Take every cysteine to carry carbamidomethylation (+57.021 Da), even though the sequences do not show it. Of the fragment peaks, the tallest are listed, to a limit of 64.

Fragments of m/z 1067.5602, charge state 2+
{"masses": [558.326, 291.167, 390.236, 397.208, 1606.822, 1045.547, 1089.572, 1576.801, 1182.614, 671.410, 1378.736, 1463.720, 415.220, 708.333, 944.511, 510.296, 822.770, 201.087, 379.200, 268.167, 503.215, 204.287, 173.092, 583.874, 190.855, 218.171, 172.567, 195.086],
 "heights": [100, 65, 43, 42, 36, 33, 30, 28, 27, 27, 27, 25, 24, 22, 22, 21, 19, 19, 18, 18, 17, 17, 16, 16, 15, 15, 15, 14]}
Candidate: (+42.01)-ASITLGGNPVHTSGELPAVGSK
Conf.: near certain
PTMs: acetylation on the N-terminus | Chemical formula: C92H152N26O32 | Monoisotopic mass: 2133.1066 Da | Precursor mass error: -0.4 ppm | Share of listed intensity explained: 78% | Bond coverage: 11 of 21 | Source protein: Thiol peroxidase (tpx, A5FI25) | Protein positions: 2-23 | Stretches of unproven order: A1-S2, I3-T4, G6-N8, P9-V10, S13-E15, P17-A18, G20-K22
Ion assignments: y3+ 291.167 | y4+ 390.236 | y6+ 558.326 | y7+ 671.410 | y10+ 944.511 | y11+ 1045.547 | y12+ 1182.614 | y14+ 1378.736 | y17+ 1606.822 | b2+ 201.087 | b4+ 415.220 | b11+ 1089.572 | b15+ 1463.720 | b16+ 1576.801 | b4-H2O+ 397.208 | b5-H2O+ 510.296 | a2+ 173.092 | internal PAV 268.167

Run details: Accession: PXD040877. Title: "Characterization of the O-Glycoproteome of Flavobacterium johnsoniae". Organism of origin: Flavobacterium johnsoniae UW101. Sample details: strain: UW101; extract: SDS-PAGE gel bands, trypsin digest. Protease for the digest: trypsin. For these measurements the instrument was Orbitrap Fusion Lumos.